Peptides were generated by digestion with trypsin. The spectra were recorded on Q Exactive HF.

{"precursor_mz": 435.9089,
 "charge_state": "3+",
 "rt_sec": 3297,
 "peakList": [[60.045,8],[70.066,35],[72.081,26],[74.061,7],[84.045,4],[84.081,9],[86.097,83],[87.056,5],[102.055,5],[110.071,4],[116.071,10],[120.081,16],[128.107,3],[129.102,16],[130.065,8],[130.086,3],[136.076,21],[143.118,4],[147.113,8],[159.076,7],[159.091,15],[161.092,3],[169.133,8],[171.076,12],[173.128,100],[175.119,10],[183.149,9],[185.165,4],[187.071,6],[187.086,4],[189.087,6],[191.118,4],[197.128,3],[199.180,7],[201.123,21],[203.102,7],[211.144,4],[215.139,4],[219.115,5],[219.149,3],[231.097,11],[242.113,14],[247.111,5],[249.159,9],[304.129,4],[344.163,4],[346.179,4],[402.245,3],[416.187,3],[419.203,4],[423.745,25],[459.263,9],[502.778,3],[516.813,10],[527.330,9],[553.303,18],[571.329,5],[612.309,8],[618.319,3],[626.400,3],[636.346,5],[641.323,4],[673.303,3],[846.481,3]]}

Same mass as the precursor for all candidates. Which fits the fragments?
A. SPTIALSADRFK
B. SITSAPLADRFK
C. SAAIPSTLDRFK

B (SITSAPLADRFK).

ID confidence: confident, 99%
Ions assigned: [(60.045, "a1+"), (70.066, "P immonium"), (74.061, "y1++"), (84.081, "K-NH3 immonium"), (86.097, "L/I immonium"), (120.081, "F immonium"), (129.102, "y1-H2O+"), (130.086, "y1-NH3+"), (147.113, "y1+"), (159.076, "internal SA"), (161.092, "internal TS-CO"), (171.076, "internal TS-H2O"), (173.128, "a2+"), (183.149, "internal PL-CO"), (187.071, "internal AD"), (189.087, "internal TS"), (197.128, "internal IT-H2O"), (201.123, "b2+"), (211.144, "internal PL"), (215.139, "internal IT"), (419.203, "internal DRF"), (423.745, "y7++"), (459.263, "y8++"), (502.778, "y9++"), (553.303, "y10++"), (636.346, "y5+"), (846.481, "y7+")]